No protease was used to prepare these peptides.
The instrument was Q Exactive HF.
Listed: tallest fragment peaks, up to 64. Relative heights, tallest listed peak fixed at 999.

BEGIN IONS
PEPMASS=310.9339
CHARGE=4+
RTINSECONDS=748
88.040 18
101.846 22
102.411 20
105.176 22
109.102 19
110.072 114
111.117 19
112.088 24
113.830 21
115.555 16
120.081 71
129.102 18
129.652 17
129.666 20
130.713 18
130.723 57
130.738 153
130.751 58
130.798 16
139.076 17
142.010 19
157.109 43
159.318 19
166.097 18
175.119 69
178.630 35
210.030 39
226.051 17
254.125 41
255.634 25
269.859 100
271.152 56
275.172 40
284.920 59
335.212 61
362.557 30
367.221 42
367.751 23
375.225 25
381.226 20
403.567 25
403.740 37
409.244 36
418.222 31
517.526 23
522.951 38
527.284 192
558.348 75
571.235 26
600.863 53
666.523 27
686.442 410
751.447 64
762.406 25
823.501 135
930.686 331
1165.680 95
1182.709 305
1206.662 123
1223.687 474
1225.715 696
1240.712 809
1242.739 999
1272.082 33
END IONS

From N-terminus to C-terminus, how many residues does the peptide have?
It contains 9 residues.

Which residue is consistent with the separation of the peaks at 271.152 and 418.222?
Spacing 147.070 -> phenylalanine (F), residue mass 147.068.

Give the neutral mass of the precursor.
From (m/z − 1.00728) × 4 we get 1239.706 Da.

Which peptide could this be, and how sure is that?
1. NRFHKIRNR (confidence 0.99)

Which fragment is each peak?
mz,ion
110.072,imm(H)
112.088,imm(R-NH3)
120.081,imm(F)
157.109,y1-H2O
175.119,y1
254.125,b2-NH3
271.152,b2
275.172,y6^3+
335.212,y5-NH3^2+
403.740,y6-NH3^2+
418.222,b3
558.348,y4
686.442,y5
823.501,y6
1240.712,precursor